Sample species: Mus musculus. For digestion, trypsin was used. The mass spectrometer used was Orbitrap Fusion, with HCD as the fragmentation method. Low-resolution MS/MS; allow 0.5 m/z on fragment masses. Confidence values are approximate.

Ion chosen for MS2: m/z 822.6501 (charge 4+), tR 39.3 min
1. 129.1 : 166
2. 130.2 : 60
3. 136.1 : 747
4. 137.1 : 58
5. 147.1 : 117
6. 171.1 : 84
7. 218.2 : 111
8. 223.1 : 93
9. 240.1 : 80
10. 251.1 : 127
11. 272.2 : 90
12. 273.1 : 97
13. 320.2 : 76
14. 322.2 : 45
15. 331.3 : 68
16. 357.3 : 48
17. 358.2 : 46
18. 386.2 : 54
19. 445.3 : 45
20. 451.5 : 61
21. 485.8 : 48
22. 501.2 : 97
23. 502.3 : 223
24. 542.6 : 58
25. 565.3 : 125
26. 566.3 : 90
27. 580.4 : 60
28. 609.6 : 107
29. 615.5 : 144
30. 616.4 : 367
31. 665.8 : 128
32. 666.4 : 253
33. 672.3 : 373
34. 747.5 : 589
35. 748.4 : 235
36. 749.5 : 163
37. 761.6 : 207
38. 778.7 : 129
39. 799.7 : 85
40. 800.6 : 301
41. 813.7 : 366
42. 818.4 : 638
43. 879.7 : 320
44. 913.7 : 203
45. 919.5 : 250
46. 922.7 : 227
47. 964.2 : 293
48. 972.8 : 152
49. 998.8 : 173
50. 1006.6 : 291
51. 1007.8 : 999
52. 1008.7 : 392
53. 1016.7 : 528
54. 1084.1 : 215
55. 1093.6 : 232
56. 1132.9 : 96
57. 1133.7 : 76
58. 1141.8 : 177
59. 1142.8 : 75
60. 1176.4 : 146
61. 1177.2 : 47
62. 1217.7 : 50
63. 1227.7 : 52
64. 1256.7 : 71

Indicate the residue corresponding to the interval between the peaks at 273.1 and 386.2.
The residue mass of leucine or isoleucine (L/I) is 113.1, which matches the gap of 113.1.

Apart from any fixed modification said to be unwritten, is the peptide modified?
None.

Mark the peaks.
y1+ 147.1
y2+ 218.2
y3+ 331.3
y4+ 445.3
y4++ 223.1
y5+ 502.3
y6+ 616.4
y7+ 747.5
y8+ 818.4
y9+ 919.5
y10+ 1006.6
y11+ 1093.6
y12+ 1256.7
y13++ 672.3
b3+ 273.1
b4+ 386.2
b5+ 501.2
b18++ 922.7
b18+++ 615.5
b19++ 972.8
b20++ 1016.7
b22++ 1141.8
b22+++ 761.6
y1-H2O+ 129.1
b18-H2O++ 913.7
b19-H2O++ 964.2
b20-H2O++ 1007.8
imm. Y 136.1
y7+ 13C 748.4

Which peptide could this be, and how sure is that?
  ASNLDLSKERGEQGASLSTSYSSTAMNGNLAK (confidence 99%)

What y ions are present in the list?
y1, y2, y3, y4, y5, y6, y7, y8, y9, y10, y11, y12 and y13.

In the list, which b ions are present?
b3, b4, b5, b18, b19, b20 and b22.